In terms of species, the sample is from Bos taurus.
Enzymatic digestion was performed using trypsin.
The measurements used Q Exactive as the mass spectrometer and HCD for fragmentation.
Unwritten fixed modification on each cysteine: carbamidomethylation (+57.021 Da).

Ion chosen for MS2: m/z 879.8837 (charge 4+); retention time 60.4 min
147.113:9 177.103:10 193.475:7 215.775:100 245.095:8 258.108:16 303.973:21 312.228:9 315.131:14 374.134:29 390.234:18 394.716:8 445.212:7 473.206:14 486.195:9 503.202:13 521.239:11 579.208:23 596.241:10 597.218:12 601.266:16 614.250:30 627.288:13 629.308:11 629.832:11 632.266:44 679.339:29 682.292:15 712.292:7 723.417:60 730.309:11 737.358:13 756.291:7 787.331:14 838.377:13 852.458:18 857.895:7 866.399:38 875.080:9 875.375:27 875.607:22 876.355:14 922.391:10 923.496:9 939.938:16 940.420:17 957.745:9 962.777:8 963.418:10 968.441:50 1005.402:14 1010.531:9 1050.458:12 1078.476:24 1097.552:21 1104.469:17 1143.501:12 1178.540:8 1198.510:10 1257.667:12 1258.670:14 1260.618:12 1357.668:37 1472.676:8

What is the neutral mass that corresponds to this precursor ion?
First m/z − 1.00728, then × 4: 3515.506 Da.

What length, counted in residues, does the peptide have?
Number of residues: 34.

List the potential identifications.
1. QGSGSSQPM(ox)EVQEGYGFGSDDPYSSAEPHVSGVK (0.99)

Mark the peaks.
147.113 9 y1
177.103 10 none
193.475 7 none
215.775 100 none
245.095 8 internal PM(ox)
258.108 16 internal QE
303.973 21 none
312.228 9 none
315.131 14 internal QEG
374.134 29 none
390.234 18 y4
394.716 8 none
445.212 7 none
473.206 14 internal PM(ox)EV
486.195 9 b6-H2O
503.202 13 none
521.239 11 none
579.208 23 none
596.241 10 none
597.218 12 none
601.266 16 internal PM(ox)EVQ
614.250 30 b7-H2O
627.288 13 none
629.308 11 none
629.832 11 none
632.266 44 b7
679.339 29 y13(2+)
682.292 15 none
712.292 7 b8-NH3
723.417 60 y7
730.309 11 internal PM(ox)EVQE
737.358 13 none
756.291 7 none
787.331 14 none
838.377 13 none
852.458 18 y8
857.895 7 y17-NH3(2+)
866.399 38 y17(2+)
875.080 9 none
875.375 27 prec-H2O(4+)
875.607 22 none
876.355 14 b9
922.391 10 none
923.496 9 y9
939.938 16 y18(2+)
940.420 17 none
957.745 9 none
962.777 8 none
963.418 10 none
968.441 50 y19(2+)
1005.402 14 b10
1010.531 9 y10
1050.458 12 none
1078.476 24 y21(2+)
1097.552 21 y11
1104.469 17 b11
1143.501 12 none
1178.540 8 none
1198.510 10 y23-NH3(2+)
1257.667 12 none
1258.670 14 none
1260.618 12 y12
1357.668 37 y13
1472.676 8 y14

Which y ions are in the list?
y1, y4, y7, y8, y9, y10, y11, y12, y13, y14, y17, y18, y19 and y21.

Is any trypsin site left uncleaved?
Zero.

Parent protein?
Transcription intermediary factor 1-beta (TRIM28, E1BJG5), residues 439 to 472.

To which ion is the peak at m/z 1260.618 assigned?
m/z 1260.618 is due to y12, that is, the last 12 residues (YSSAEPHVSGVK), charge 1+.